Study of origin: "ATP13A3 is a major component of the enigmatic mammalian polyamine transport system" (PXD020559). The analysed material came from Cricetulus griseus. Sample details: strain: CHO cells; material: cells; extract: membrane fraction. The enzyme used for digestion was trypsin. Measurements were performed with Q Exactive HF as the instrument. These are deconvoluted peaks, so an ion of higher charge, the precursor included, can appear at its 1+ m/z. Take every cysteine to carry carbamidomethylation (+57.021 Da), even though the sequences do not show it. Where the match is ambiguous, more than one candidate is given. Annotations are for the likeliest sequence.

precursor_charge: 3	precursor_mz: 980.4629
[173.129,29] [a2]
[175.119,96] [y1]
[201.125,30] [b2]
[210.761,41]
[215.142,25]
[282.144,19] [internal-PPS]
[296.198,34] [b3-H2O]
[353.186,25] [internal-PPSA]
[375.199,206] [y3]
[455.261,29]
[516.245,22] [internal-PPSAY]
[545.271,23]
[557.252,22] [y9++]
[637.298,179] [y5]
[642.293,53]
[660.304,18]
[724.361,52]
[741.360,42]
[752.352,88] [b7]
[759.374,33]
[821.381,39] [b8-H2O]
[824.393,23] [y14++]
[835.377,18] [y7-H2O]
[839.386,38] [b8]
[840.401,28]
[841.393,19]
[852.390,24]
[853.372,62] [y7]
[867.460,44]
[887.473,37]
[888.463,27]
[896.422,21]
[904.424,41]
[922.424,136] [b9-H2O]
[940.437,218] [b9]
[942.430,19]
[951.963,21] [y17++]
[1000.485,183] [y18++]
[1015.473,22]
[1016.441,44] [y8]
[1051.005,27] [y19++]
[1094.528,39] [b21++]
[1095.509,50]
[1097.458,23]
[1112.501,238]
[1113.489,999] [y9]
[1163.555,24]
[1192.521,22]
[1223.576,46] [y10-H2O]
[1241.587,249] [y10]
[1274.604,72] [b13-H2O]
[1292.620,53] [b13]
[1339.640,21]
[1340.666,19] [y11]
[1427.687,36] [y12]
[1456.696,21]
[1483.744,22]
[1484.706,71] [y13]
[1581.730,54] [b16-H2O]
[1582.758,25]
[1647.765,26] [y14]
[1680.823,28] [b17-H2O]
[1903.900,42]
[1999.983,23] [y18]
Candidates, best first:
1. LSLEGDHSTPPSAYGSVKPYTN(deam)FDAER (high)
Mods: deamidation on N22
Molecular formula: C129H191N33O46
Theoretical neutral mass: 2938.3621 Da
Precursor error: +1.6 ppm
Intensity explained: 75%
Backbone bonds with an ion: 17 of 26
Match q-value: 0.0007
Observed mass: 2938.367 Da